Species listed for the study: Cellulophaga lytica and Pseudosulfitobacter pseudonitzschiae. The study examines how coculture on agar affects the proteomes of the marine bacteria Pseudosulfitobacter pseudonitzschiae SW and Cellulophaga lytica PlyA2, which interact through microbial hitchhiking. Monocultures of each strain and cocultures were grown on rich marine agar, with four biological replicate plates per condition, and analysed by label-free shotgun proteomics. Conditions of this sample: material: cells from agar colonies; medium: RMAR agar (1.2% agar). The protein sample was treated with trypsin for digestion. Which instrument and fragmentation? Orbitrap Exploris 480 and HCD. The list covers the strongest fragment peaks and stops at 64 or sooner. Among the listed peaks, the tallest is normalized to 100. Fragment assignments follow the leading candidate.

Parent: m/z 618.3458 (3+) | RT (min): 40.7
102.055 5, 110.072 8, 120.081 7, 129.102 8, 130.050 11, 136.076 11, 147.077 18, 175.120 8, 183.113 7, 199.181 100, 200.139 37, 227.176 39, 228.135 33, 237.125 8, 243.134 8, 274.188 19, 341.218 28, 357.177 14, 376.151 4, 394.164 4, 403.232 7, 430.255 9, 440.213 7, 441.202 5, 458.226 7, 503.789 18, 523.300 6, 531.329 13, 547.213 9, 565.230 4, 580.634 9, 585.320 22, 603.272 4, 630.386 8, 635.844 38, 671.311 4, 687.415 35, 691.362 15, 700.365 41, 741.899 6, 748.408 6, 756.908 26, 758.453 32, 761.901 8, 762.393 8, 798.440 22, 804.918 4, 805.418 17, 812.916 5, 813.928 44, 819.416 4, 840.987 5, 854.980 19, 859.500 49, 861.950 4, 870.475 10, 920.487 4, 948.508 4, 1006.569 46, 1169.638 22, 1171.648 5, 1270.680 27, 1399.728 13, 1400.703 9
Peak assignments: 102.06 -> immonium E | 120.08 -> immonium F | 136.08 -> immonium Y | 175.12 -> y1 | 199.18 -> a2 | 200.14 -> int(LN-CO) | 227.18 -> b2 | 228.14 -> int(LN) | 243.13 -> int(LE) | 274.19 -> y2 | 341.22 -> b3 | 357.18 -> int(NLE) | 376.15 -> int(ETY-H2O) | 394.16 -> int(ETY) | 403.23 -> y3 | 430.26 -> y8(2+) | 458.23 -> int(NLET) | 503.79 -> y9(2+) | 531.33 -> y4 | 585.32 -> y10(2+) | 635.84 -> y11(2+) | 687.42 -> y6 | 691.36 -> y12-H2O(2+) | 700.37 -> y12(2+) | 756.91 -> y13(2+) | 758.45 -> y7 | 804.92 -> y14-H2O(2+) | 805.42 -> y14-NH3(2+) | 813.93 -> y14(2+) | 859.50 -> y8 | 861.95 -> y15-NH3(2+) | 870.48 -> y15(2+) | 1006.57 -> y9 | 1169.64 -> y10 | 1270.68 -> y11 | 1399.73 -> y12
Best candidate: LLNLETYFTAGVKEVR
Conf.: high, 99%
Mass error: +3.3 ppm | Matched intensity: 79% | Source protein: Ribosome-binding ATPase YchF (ychF, F0RCS1) | Location: 277-292